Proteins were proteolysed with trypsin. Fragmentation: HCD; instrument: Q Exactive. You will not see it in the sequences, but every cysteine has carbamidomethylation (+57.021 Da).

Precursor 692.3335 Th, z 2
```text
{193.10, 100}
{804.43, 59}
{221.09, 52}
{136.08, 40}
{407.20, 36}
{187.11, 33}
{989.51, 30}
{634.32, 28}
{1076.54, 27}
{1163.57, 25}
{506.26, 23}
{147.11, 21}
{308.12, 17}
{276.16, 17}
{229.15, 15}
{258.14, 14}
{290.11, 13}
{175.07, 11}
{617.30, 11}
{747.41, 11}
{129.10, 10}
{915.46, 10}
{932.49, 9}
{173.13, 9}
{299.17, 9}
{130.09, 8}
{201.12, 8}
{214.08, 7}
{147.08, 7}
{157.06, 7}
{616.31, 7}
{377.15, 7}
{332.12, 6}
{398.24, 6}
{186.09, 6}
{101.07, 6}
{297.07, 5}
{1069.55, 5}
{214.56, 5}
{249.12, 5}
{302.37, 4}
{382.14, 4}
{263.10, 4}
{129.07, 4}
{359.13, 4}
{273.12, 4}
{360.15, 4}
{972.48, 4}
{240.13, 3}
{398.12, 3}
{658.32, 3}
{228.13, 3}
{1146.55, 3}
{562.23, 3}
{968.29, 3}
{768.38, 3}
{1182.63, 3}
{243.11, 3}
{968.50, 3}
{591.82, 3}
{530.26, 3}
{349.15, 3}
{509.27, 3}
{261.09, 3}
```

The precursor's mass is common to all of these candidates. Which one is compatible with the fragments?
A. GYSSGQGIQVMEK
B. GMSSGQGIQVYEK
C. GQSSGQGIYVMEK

Candidate A. Compare the matched b and y ions: 13 for A, 2 for B and 7 for C.

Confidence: high
Annotated peaks: [(147.11, "y1+"), (276.16, "y2+"), (407.20, "y3+"), (506.26, "y4+"), (634.32, "y5+"), (747.41, "y6+"), (804.43, "y7+"), (932.49, "y8+"), (989.51, "y9+"), (1076.54, "y10+"), (1163.57, "y11+"), (221.09, "b2+"), (308.12, "b3+"), (129.10, "y1-H2O+"), (130.09, "y1-NH3+"), (258.14, "y2-H2O+"), (616.31, "y5-H2O+"), (617.30, "y5-NH3+"), (915.46, "y8-NH3+"), (972.48, "y9-NH3+"), (530.26, "y10-NH3++"), (1146.55, "y11-NH3+"), (290.11, "b3-H2O+"), (377.15, "b4-H2O+"), (562.23, "b6-H2O+"), (193.10, "a2+"), (147.08, "internal SS-CO"), (157.06, "internal SS-H2O"), (175.07, "internal SS"), (186.09, "internal GQ"), (228.13, "internal QV"), (243.11, "internal GQG"), (261.09, "internal ME"), (273.12, "internal SGQ"), (299.17, "internal QGI"), (360.15, "internal SSGQ"), (398.24, "internal GIQV"), (101.07, "Imm-Q"), (136.08, "Imm-Y")]